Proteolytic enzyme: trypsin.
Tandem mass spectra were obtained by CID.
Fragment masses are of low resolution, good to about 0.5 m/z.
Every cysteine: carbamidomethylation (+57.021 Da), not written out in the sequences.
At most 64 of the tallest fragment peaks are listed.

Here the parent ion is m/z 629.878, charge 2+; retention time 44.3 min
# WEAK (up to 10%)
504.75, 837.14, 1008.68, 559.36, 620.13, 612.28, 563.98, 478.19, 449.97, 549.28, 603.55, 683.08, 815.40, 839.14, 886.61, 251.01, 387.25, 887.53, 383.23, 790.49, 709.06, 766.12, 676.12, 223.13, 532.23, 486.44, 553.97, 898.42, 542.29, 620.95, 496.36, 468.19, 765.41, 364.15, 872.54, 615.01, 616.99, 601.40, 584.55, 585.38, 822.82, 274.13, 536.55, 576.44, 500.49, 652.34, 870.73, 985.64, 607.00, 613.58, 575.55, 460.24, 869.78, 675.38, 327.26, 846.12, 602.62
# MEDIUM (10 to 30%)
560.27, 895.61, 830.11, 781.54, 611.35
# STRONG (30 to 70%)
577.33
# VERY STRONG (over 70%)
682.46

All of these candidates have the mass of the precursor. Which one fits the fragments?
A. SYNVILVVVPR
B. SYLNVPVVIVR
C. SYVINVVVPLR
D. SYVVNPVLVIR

SYLNVPVVIVR, listed as B. The counts of b and y ions that match are 5 for A, 15 for B, 6 for C and 6 for D.

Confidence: 0.99
Fragment ions:
y2	274.13
y3	387.25
y4	486.44
y6	682.46
y7	781.54
y8	895.61
y9	1008.68
y9++	504.75
b2	251.01
b3	364.15
b4	478.19
b5	577.33
b8	872.54
b9	985.64
b4-H2O	460.24
b5-H2O	559.36
b5-NH3	560.27
a2	223.13
a5	549.28